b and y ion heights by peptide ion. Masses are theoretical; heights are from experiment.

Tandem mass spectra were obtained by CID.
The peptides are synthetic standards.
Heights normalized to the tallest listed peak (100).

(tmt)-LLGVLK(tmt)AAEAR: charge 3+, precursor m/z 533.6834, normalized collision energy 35
	175.119: 4 y1+
	246.156: 40 y2+
	343.254: 7 b1+
	437.769: 1 y6++
	456.338: 5 b2+
	494.311: 3 y7++
	513.360: 4 b3+
	517.273: 2 y5+
	541.889: 8 b6++
	572.356: 10 y9++
	577.407: 9 b7++
	612.428: 17 b4+
	628.898: 19 y10++
	677.447: 100 b9++
	712.966: 19 b10++
	725.512: 2 b5+

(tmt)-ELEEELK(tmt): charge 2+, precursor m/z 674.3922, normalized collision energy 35
	359.213: 78 b1+
	376.276: 90 y1+
	472.297: 60 b2+
	489.360: 95 y2+
	495.289: 2 y6++
	601.339: 80 b3+
	618.402: 73 y3+
	730.382: 48 b4+
	747.445: 75 y4+
	859.425: 100 b5+
	876.488: 61 y5+
	972.509: 54 b6+
	989.572: 73 y6+

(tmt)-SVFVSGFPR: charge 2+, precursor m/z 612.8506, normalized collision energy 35
	175.119: 3 y1+
	272.172: 17 y2+
	317.202: 45 b1+
	331.685: 2 y6++
	416.271: 43 b2+
	419.240: 4 y3+
	476.262: 15 y4+
	563.294: 98 y5+
	662.362: 77 y6+
	749.440: 26 b5+
	806.461: 79 b6+
	809.430: 87 y7+
	908.499: 47 y8+
	953.529: 100 b7+
	1050.582: 10 b8+

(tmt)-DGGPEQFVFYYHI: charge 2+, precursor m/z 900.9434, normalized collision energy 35
	269.161: 9 y2+
	345.197: 7 b1+
	402.219: 1 b2+
	432.224: 10 y3+
	459.240: 7 b3+
	595.287: 10 y4+
	671.827: 1 y10++
	685.335: 22 b5+
	700.338: 1 y11++
	742.356: 20 y5+
	813.394: 32 b6+
	835.396: 100 b12++
	841.424: 6 y6+
	960.462: 33 b7+
	988.493: 5 y7+
	1059.531: 62 b8+
	1116.551: 3 y8+
	1206.599: 54 b9+
	1342.647: 4 y10+
	1369.663: 52 b10+
	1456.690: 8 y12+
	1532.726: 82 b11+

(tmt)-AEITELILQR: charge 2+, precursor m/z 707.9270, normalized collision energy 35
	301.207: 23 b1+
	303.178: 6 y2+
	416.262: 15 y3+
	430.250: 82 b2+
	529.346: 12 y4+
	543.334: 36 b3+
	642.430: 86 y5+
	644.382: 21 b4+
	771.472: 16 y6+
	773.424: 100 b5+
	872.520: 55 y7+
	886.508: 93 b6+
	985.604: 63 y8+
	999.592: 83 b7+
	1112.676: 38 b8+
	1114.647: 48 y9+
	1240.735: 25 b9+

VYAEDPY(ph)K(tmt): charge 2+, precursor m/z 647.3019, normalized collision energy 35
	263.139: 8 b2+
	334.176: 8 b3+
	376.276: 4 y1+
	416.196: 9 y4++
	463.219: 10 b4+
	480.717: 5 y5++
	516.236: 18 y6++
	578.246: 44 b5+
	597.768: 9 y7++
	619.305: 4 y2+
	716.358: 100 y3+
	831.385: 38 y4+
	918.328: 1 b7+
	960.428: 3 y5+
	1031.465: 4 y6+

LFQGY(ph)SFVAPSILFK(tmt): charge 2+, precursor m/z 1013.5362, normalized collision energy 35
	376.276: 11 y1+
	389.218: 2 b3+
	523.344: 9 y2+
	625.889: 1 y9++
	636.428: 14 y3+
	689.269: 7 b5+
	749.512: 4 y4+
	776.302: 4 b6+
	819.431: 2 y12++
	836.544: 3 y5+
	883.460: 13 y13++
	923.370: 10 b7+
	933.597: 100 y6+
	956.994: 7 y14++
	1004.634: 32 y7+
	1022.438: 4 b8+
	1093.475: 30 b9+
	1103.703: 10 y8+
	1190.528: 1 b10+
	1250.771: 3 y9+
	1277.560: 2 b11+
	1337.803: 5 y10+
	1390.644: 3 b12+
	1503.728: 1 b13+
	1637.854: 1 y12+

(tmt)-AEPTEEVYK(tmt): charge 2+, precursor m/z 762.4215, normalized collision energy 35
	301.207: 18 b1+
	376.276: 16 y1+
	430.250: 67 b2+
	527.303: 3 b3+
	539.339: 31 y2+
	628.350: 8 b4+
	638.407: 25 y3+
	757.393: 1 b5+
	767.450: 10 y4+
	886.436: 23 b6+
	896.493: 7 y5+
	985.504: 19 b7+
	997.540: 5 y6+
	1094.593: 100 y7+
	1148.567: 14 b8+
	1223.636: 13 y8+